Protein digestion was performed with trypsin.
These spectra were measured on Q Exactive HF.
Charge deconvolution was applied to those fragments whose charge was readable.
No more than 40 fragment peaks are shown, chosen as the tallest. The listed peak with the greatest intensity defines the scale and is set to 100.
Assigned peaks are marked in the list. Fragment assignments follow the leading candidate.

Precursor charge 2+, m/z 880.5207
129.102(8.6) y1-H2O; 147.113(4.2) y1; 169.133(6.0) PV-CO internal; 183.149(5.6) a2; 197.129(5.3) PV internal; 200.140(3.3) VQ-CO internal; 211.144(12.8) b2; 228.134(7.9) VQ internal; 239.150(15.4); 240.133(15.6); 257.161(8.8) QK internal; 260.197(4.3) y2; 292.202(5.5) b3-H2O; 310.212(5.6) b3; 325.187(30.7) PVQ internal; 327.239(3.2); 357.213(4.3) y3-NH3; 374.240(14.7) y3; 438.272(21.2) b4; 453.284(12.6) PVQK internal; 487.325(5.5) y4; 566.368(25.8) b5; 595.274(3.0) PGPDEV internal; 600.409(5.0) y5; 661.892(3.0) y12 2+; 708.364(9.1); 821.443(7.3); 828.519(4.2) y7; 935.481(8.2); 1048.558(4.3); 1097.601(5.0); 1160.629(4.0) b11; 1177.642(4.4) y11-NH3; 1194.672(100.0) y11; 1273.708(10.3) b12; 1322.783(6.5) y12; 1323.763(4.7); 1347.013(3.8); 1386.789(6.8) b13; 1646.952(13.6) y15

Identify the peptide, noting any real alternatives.
IPVQKPGPDEVLINIK, probability 0.99

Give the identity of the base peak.
The ion y11 gives the peak at m/z 1194.672; it corresponds to the last 11 residues (PGPDEVLINIK), charge 1+.